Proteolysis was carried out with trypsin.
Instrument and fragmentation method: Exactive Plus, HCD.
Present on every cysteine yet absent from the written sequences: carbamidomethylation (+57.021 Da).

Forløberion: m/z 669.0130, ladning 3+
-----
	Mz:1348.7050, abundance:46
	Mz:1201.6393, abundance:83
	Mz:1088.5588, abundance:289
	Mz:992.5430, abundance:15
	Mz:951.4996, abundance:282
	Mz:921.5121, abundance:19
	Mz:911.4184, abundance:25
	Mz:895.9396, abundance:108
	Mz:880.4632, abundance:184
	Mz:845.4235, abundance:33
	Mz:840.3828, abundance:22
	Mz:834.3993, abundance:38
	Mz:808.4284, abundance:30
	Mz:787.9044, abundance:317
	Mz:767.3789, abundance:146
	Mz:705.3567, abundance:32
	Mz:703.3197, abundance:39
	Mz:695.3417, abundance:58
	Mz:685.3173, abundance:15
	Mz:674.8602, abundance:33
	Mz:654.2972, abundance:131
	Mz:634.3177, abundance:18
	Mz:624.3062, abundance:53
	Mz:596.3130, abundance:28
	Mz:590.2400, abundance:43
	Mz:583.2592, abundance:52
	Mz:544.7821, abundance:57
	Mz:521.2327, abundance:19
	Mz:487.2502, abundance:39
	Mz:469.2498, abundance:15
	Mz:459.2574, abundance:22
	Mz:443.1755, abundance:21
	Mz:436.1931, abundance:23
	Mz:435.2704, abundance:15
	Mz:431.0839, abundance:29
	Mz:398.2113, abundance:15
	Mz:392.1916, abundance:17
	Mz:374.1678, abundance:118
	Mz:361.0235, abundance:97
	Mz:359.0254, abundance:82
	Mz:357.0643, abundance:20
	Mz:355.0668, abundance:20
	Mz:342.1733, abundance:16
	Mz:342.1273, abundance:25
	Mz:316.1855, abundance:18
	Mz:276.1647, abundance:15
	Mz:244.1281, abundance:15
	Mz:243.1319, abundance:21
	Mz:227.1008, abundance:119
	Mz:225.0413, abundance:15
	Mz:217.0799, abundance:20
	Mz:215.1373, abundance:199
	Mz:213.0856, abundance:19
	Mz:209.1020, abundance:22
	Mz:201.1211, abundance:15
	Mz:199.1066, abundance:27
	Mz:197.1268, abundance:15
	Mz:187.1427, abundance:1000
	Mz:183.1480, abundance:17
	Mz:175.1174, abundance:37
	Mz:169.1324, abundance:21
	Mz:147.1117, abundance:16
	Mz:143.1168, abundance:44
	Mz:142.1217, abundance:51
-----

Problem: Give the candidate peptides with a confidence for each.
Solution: TITDPEFLHALLAFCTR (secure, 99%)

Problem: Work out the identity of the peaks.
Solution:
175.1174	y1
187.1427	a2
197.1268	b2-18
199.1066	int PE-28
209.1020	int HA
213.0856	int DP
215.1373	b2
217.0799	int TD
227.1008	int PE
276.1647	y2
316.1855	b3
342.1273	int DPE
374.1678	int PEF
435.2704	int LHAL
436.1931	y3
443.1755	int TDPE
469.2498	int FLHA
487.2502	int PEFL
544.7821	y9^2
583.2592	y4
624.3062	int PEFLH
654.2972	y5
674.8602	y11^2
695.3417	int PEFLHA
767.3789	y6
787.9044	y13^2
845.4235	y14^2
880.4632	y7
895.9396	y15^2
951.4996	y8
1088.5588	y9
1201.6393	y10
1348.7050	y11

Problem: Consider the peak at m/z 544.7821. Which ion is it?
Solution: m/z 544.7821, ion y9^2, the last 9 residues (HALLAFCTR), charge 2+.

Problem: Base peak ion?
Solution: m/z 187.1427 = a2; the first 2 residues (TI), charge 1+, minus CO.